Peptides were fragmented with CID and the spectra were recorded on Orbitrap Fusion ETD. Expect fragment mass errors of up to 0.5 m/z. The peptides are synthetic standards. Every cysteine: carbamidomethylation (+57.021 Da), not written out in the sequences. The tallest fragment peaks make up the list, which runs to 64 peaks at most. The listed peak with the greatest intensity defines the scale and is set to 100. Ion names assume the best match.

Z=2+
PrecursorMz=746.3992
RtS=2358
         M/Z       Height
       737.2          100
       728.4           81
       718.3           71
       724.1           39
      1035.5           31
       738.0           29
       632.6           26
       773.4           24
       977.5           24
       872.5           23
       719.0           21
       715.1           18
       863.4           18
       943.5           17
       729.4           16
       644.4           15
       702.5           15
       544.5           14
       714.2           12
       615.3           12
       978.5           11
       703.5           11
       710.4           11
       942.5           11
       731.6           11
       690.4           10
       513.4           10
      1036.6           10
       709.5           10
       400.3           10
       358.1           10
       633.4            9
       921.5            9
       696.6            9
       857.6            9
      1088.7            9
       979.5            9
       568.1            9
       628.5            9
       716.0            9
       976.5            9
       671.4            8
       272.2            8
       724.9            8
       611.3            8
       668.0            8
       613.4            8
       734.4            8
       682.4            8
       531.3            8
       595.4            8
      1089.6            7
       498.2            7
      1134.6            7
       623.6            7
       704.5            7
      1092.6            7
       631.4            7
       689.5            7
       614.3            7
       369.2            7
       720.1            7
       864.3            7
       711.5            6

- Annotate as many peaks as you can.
  272.2 [y2 +PR]; 400.3 [y3 +K]; 513.4 [y4 +L]; 644.4 [y5 +M]; 773.4 [y6 +E]; 872.5 [y7 +V]; 1035.5 [y8 +Y]; 1134.6 [y9 +V]; 568.1 [y9^2+]; 632.6 [y10^2+ +E]; 358.1 [b3 +VEE]; 1092.6 [b9]; 737.2 [precursor-H2O^2+]; 1036.6 [y8 iso1]

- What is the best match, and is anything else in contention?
  VEEVYVEMLKPR
Confidence: near certain

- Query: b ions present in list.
  b3 and b9.

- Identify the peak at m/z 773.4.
  Peak at m/z 773.4, assigned y6: the last 6 residues (EMLKPR), charge 1+.